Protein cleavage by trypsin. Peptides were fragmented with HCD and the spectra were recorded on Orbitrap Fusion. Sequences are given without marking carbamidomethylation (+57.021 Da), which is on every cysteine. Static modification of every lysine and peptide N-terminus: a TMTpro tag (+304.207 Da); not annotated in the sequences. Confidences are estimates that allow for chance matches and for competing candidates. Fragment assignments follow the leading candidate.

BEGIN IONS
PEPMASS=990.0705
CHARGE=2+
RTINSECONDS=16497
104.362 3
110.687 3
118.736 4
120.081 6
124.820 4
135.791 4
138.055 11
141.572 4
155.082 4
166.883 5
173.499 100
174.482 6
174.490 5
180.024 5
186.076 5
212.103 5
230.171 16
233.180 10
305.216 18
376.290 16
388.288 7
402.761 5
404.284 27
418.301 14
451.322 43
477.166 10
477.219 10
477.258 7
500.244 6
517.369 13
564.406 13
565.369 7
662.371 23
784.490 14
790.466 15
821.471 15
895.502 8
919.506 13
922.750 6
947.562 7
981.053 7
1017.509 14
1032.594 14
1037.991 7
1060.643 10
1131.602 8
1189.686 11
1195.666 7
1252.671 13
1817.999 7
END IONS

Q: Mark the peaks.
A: 305.216 intact tag, 376.290 a1, 404.284 b1, 451.322 y1, 517.369 b2, 564.406 y2, 784.490 y4, 790.466 b5, 919.506 b6, 947.562 y5, 1032.594 b7, 1060.643 y6, 1189.686 y7, 1195.666 b8, 1252.671 b9

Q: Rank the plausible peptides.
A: VLGTDELYGYLK
ID confidence: high